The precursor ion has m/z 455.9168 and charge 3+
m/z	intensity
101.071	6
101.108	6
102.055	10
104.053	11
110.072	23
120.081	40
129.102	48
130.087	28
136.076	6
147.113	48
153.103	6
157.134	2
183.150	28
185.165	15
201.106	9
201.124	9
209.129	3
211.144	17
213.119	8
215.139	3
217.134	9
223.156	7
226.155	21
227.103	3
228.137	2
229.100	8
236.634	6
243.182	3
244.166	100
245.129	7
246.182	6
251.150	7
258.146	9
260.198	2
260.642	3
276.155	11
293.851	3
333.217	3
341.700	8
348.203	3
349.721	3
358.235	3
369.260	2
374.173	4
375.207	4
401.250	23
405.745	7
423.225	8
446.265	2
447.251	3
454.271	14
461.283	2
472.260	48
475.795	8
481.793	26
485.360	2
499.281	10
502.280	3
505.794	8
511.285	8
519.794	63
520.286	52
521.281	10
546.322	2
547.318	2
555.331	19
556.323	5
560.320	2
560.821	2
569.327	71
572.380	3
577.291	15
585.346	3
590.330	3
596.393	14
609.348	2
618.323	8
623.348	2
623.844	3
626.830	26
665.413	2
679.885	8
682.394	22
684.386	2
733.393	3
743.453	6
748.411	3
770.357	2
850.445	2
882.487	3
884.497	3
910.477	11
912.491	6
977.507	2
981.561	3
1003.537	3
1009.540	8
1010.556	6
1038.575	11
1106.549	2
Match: LVRVQFCPFEK (confidence 99%)
Molecular formula: C64H100N16O15S
Theoretical neutral mass: 1364.7275 Da
Precursor error: +0.8 ppm
Explained intensity: 37%
Cleavages seen: 9 of 10
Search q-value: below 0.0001
Protein match: Large ribosomal subunit protein mL53 (Mrpl53, Q9D1H8)
Position in protein: 15-25
Measured neutral mass: 1364.729 Da
Peaks accounted for:
147.113 → y1
276.155 → y2
423.225 → y3
520.286 → y4
260.642 → y4^2
770.357 → y6
577.291 → y9^2
626.830 → y10^2
369.260 → b3
596.393 → b5
743.453 → b6
472.260 → b8^2
129.102 → y1-H2O
130.087 → y1-NH3
258.146 → y2-H2O
618.323 → y10-NH3^2
226.155 → b4-NH3^2
185.165 → a2
374.173 → PFE internal
101.071 → Imm-Q
101.108 → Imm-K
102.055 → Imm-E
120.081 → Imm-F

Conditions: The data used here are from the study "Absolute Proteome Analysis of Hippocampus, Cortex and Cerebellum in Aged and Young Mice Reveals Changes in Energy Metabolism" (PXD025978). Source organism: Mus musculus. Sample details: strain: C57BL/10J; extract: SDS lysate, MED FASP LysC and trypsin digest. Proteins were subjected to digestion with trypsin. Peptides were fragmented with HCD and the spectra were recorded on Q Exactive HF.